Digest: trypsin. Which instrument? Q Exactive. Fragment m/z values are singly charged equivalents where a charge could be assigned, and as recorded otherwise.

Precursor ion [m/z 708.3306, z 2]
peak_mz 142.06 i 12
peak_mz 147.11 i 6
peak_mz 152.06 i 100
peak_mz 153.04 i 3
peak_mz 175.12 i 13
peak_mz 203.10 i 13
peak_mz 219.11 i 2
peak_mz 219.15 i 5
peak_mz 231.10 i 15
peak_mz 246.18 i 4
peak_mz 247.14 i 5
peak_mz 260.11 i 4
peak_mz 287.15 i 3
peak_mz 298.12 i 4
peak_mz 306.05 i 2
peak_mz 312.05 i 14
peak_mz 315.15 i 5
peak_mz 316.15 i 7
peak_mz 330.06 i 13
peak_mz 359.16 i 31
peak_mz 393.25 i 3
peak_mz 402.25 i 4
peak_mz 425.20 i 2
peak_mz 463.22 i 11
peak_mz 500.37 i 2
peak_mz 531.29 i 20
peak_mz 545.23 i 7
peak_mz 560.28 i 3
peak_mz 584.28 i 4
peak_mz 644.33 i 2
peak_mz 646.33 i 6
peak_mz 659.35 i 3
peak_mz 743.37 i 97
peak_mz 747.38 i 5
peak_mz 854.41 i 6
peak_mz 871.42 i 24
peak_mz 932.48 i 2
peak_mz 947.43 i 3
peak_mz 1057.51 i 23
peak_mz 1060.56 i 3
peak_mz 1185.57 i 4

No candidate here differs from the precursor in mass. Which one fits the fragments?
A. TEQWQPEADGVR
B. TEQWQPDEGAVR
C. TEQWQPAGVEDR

The answer is TEQWQPDEGAVR, option B.

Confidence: 0.99
Matched peaks:
m/z 175.12: y1
m/z 203.10: a2
m/z 231.10: b2
m/z 315.15: y6-17(2+)
m/z 359.16: b3
m/z 402.25: y4
m/z 531.29: y5
m/z 545.23: b4
m/z 584.28: y10-18(2+)
m/z 743.37: y7
m/z 854.41: y8-17
m/z 871.42: y8
m/z 1057.51: y9
m/z 1185.57: y10